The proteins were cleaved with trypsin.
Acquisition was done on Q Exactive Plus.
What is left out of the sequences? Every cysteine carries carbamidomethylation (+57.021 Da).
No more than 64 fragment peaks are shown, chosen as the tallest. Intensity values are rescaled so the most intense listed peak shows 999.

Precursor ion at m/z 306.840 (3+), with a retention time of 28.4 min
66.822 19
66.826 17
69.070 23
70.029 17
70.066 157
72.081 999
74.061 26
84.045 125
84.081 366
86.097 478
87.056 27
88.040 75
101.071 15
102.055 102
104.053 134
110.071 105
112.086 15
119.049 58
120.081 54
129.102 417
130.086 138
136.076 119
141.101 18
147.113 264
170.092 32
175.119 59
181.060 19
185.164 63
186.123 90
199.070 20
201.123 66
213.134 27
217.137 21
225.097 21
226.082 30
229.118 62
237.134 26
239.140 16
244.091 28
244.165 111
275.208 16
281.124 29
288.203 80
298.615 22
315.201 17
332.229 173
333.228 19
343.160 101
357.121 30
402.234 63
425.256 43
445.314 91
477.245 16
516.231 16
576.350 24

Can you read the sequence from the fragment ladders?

The precursor, m/z 306.840 with charge state 3+, has neutral mass 917.498 Da.

Starting from water plus a proton (19.018), the y series reads from the C-terminus:
y1 147.113: +128.095 = K
y2 275.208: +128.095 = K
y3 332.229: +57.021 = G
y4 445.314: +113.085 = L/I
y5 576.350: +131.036 = M
End of the y ladder to MH+: 342.16 = an unassigned stretch

Reading from the N-terminal end, the b series starts at a proton (1.007):
b2 229.118: +228.111 = possibly D + L/I, or E + V, or M + P
b3 343.160: +114.042 = N

Result: (228.111 Da)NMLGKK, incomplete where a mass is shown. L stands for leucine or isoleucine, which have the same mass.

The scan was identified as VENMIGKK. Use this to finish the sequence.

VE accounts for the 228.111 gap (calc. 228.111).
Its calculated mass is 917.500 Da, and the precursor gives 917.498.

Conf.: high, 99%
Fragment annotation: y1 147.113 | y1++ 74.061 | y2 275.208 | y3 332.229 | y4 445.314 | y5 576.350 | b2 229.118 | b3 343.160 | y1-H2O 129.102 | y1-NH3 130.086 | y3-NH3 315.201 | a2 201.123 | internal-GK 186.123 | internal-EN-H2O 226.082 | internal-EN 244.091 | imm. V 72.081 | imm. E-H2O 84.045 | imm. K-NH3 84.081 | imm. L/I 86.097 | imm. N 87.056 | imm. E 102.055 | imm. M 104.053